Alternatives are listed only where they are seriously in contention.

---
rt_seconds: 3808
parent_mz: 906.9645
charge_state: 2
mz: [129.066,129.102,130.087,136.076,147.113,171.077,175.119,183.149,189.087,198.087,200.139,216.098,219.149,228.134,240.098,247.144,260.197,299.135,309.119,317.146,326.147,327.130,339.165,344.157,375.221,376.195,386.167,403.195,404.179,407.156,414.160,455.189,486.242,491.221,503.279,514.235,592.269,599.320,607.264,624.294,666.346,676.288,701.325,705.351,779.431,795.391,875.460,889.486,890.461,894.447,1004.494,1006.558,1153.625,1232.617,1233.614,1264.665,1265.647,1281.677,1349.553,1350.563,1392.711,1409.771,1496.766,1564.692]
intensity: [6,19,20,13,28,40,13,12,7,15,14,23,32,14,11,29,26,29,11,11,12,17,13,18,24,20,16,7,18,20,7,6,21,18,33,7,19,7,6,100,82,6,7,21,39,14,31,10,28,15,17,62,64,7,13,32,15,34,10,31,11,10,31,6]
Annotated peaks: y1 (147.113), y2 (260.197), y3 (375.221), y4 (503.279), y5 (666.346), y6 (779.431), y8 (1006.558), y9 (1153.625), y10 (1281.677), y12 (1496.766), b2 (189.087), b3 (317.146), b4 (404.179), y1-H2O (129.102), y1-NH3 (130.087), y7-H2O (889.486), y7-NH3 (890.461), y10-NH3 (1264.665), y11-NH3 (1392.711), b2-H2O (171.077), b3-H2O (299.135), b4-H2O (386.167), int. QS-H2O (198.087), int. VQ-CO (200.139), int. QS (216.098), int. FV-CO (219.149), int. VQ (228.134), int. FV (247.144), int. QSQ-H2O (326.147), int. QSQ (344.157), int. YQD (407.156), int. SQQF (491.221), Y immonium (136.076)
Ranked matches:
1) STQSQQFVQIYQDLK, 0.99
PTMs: none
Chemical formula: C80H125N21O27
Calculated monoisotopic mass: 1811.9054 Da
Precursor error: +5.0 ppm
Share of listed intensity explained: 64%
Backbone bonds with an ion: 12 of 14
Order not shown by the fragments: S1-T2, V8-Q9

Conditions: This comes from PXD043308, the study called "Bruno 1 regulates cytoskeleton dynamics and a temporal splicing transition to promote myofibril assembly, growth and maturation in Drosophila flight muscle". The material is from Drosophila melanogaster. Proteolysis was carried out with trypsin. Spectra from Q Exactive HF, fragmentation method HCD.